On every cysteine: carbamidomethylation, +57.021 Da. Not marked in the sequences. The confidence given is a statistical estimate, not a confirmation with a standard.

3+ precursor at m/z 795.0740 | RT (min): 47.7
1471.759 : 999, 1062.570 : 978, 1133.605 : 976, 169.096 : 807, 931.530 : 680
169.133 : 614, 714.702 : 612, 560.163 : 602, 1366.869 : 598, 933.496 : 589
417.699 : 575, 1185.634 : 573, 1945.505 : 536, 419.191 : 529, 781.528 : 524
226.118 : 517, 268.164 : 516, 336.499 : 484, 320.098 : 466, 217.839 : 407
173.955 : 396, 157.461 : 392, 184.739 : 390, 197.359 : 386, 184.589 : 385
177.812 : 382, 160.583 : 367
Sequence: VPAYSPQAVAEHAMAMILTLNR 60%
Observed mass: 2382.200 Da
Explained peaks:
1471.759 : 999 = none, 1062.570 : 978 = y9, 1133.605 : 976 = y10, 169.096 : 807 = none, 931.530 : 680 = y8
169.133 : 614 = a2, 714.702 : 612 = none, 560.163 : 602 = none, 1366.869 : 598 = none, 933.496 : 589 = none
417.699 : 575 = none, 1185.634 : 573 = none, 1945.505 : 536 = none, 419.191 : 529 = internal PAYS, 781.528 : 524 = none
226.118 : 517 = none, 268.164 : 516 = b3, 336.499 : 484 = none, 320.098 : 466 = none, 217.839 : 407 = none
173.955 : 396 = none, 157.461 : 392 = none, 184.739 : 390 = none, 197.359 : 386 = none, 184.589 : 385 = none
177.812 : 382 = none, 160.583 : 367 = none

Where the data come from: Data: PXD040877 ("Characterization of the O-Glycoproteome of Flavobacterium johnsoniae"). The origin of the sample is Flavobacterium johnsoniae UW101. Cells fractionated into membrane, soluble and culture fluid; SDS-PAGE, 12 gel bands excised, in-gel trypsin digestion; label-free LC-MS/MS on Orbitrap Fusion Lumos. Experimental condition: strain: UW101; material: soluble fraction; extract: SDS-PAGE gel bands, trypsin digest. Cleaved with trypsin. What were the spectra measured on? Orbitrap Fusion Lumos.